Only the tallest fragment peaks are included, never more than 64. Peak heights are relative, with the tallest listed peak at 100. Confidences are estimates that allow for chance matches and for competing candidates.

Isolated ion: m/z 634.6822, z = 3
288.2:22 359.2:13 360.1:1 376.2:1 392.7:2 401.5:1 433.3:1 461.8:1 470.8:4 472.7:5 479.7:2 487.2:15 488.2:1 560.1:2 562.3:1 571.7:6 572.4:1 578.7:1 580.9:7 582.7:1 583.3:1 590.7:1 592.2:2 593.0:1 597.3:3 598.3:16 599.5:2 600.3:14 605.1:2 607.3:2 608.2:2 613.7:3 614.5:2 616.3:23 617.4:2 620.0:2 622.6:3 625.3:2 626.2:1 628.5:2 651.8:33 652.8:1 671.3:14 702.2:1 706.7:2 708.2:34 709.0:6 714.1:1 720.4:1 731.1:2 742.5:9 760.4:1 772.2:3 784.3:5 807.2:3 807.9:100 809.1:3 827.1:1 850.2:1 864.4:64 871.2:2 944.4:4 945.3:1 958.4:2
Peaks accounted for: 288.2 = y(2), 359.2 = y(3), 487.2 = y(4), 742.5 = y(7), 479.7 = y(9)²⁺, 784.3 = b(6), 944.4 = b(7), 580.9 = b(9)²⁺, 708.2 = b(12)²⁺, 772.2 = b(13)²⁺, 807.9 = b(14)²⁺, 864.4 = b(15)²⁺, 470.8 = y(9)-H2O²⁺, 571.7 = b(9)-H2O²⁺, 600.3 = y(5) or b(4), 616.3 = y(11)²⁺ or b(10)²⁺, 651.8 = y(12)²⁺ or b(11)²⁺, 671.3 = y(6) or b(5), 360.1 = y(3) M+1, 488.2 = y(4) M+1, 945.3 = b(7) M+1
Hits:
#1 [TMT6plex]-ADLAALC[Carbamidomethyl]SEAALQAIR (0.99)
Mods: a TMT 6/10/11-plex tag on the N-terminus and carbamidomethylation on C7 | Calculated monoisotopic mass: 1901.0243 Da | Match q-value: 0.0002 | Protein match: Transitional endoplasmic reticulum ATPase (Vcp, Q01853) | Residues: 409-424 | Peptide ends: one end was not made by the enzyme

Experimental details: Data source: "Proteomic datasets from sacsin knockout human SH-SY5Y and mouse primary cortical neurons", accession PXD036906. Source species: Mus musculus. The proteins had been digested by trypsin. Fragmentation technique: CID. The fragment scans are low resolution (about ±0.5 m/z).